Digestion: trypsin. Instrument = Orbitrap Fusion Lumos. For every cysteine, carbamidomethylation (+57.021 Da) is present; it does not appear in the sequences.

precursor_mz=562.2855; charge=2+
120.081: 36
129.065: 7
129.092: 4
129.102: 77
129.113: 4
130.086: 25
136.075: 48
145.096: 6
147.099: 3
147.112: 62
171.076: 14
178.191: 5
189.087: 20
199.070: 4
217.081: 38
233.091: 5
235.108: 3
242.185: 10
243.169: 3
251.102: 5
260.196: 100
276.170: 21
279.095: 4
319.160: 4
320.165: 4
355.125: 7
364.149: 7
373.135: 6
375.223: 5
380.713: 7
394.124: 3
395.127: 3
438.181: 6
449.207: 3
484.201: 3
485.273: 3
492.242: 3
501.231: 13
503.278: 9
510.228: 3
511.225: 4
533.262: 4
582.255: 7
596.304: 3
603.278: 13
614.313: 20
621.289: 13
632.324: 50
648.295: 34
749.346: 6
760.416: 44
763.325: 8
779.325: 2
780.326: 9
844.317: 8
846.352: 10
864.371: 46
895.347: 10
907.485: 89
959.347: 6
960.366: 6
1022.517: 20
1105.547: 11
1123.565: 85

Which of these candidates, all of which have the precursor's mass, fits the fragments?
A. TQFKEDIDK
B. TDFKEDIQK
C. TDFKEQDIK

Candidate C.

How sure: 99%
Labelled peaks: imm F (120.081), y1-H2O (129.102), y1-NH3 (130.086), y1 (147.112), a2 (189.087), b2-H2O (199.070), b2 (217.081), y2-H2O (242.185), y2-NH3 (243.169), y2 (260.196), internal-FK (276.170), internal-EQD-H2O (355.125), b3 (364.149), internal-EQD (373.135), y3 (375.223), y6 2+ (380.713), y4-H2O (485.273), b4 (492.242), internal-KEQD (501.231), y4 (503.278), b5-H2O (603.278), y5-H2O (614.313), b5 (621.289), y5 (632.324), b6 (749.346), y6 (760.416), b7 (864.371), y7 (907.485), y8 (1022.517), precursor (1123.565)